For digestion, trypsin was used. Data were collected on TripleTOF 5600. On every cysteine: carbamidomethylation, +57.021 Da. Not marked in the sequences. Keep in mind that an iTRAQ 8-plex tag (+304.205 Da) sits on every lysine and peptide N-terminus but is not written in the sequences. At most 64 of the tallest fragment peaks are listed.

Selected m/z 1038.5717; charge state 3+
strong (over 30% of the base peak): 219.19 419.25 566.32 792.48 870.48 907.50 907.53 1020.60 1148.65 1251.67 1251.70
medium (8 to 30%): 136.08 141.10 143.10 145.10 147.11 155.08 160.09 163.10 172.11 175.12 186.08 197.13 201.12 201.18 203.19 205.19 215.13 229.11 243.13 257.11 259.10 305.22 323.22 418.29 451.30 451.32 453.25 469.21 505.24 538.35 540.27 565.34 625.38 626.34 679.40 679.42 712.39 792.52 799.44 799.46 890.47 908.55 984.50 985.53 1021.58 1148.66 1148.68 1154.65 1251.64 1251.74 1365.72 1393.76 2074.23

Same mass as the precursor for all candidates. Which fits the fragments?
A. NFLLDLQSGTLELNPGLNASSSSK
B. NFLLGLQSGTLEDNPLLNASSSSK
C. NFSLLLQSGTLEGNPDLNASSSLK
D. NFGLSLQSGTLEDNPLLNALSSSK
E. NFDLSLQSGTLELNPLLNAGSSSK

Candidate A: NFLLDLQSGTLELNPGLNASSSSK. Compare the matched b and y ions: 17 for A, 9 for B, 3 for C, 5 for D and 5 for E.

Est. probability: 99%
Assignments: y1 at 451.32, y2 at 538.35, y3 at 625.38, y5 at 799.44, y6 at 870.48, y9 at 1154.65, y10 at 1251.67, y10(2+) at 626.34, y11 at 1365.72, b1 at 419.25, b2 at 566.32, b3 at 679.40, b4 at 792.48, b5 at 907.53, b6 at 1020.60, b7 at 1148.66, b10 at 1393.76, internal PGLNA at 453.25